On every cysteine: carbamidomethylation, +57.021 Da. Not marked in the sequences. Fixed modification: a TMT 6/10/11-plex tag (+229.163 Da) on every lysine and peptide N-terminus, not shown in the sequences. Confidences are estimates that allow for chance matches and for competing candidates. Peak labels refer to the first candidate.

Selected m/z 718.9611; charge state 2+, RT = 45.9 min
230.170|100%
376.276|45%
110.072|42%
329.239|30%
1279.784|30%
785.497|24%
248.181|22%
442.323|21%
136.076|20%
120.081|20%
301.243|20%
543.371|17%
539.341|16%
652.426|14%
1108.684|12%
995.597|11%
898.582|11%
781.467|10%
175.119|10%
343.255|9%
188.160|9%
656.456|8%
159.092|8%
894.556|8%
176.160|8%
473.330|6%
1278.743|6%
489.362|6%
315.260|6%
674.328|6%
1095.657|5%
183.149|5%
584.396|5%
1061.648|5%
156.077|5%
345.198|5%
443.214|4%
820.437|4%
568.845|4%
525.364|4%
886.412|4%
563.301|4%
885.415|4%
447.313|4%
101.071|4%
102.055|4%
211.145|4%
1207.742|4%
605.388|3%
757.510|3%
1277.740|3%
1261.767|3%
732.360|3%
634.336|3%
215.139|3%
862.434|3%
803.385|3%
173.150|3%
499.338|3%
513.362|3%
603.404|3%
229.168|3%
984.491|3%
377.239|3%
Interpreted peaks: {"376.28": "y1+ +K", "539.34": "y2+ +Y", "652.43": "y3+ +L", "781.47": "y4+ +E", "894.56": "y5+ +L", "995.60": "y6+ +T", "1108.68": "y7+ +L", "329.24": "b1+ +V", "442.32": "b2+ +L", "543.37": "b3+ +T", "656.46": "b4+ +L", "785.50": "b5+ +E", "898.58": "b6+ +L", "1061.65": "b7+ +Y", "525.36": "b3-H2O+", "301.24": "a1+", "215.14": "internal-LT", "102.06": "imm E", "136.08": "imm Y", "230.17": "tag ion"}
First choice: VLTLELYK (very strong)
PTMs: only the fixed ones | Formula: C63[13C]8H119N11[15N]2O17 | Precursor mass error: +1.4 ppm | Share of listed intensity explained: 57% | Protein match: Creatine kinase M-type (CKM, P06732) | Protein positions: 33-40 | Organism: Homo sapiens | Observed mass: 1435.908 Da | Order not shown by the fragments: none

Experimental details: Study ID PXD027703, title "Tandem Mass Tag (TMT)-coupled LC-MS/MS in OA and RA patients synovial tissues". The sample was sourced from Homo sapiens. Sample details: run type: fraction series; material: synovial tissue; mixed groups: rheumatoid arthritis pools and osteoarthritis pools; extract: high pH reversed-phase peptide fraction. Digestion enzyme: trypsin. Spectra were recorded on Q Exactive using HCD fragmentation.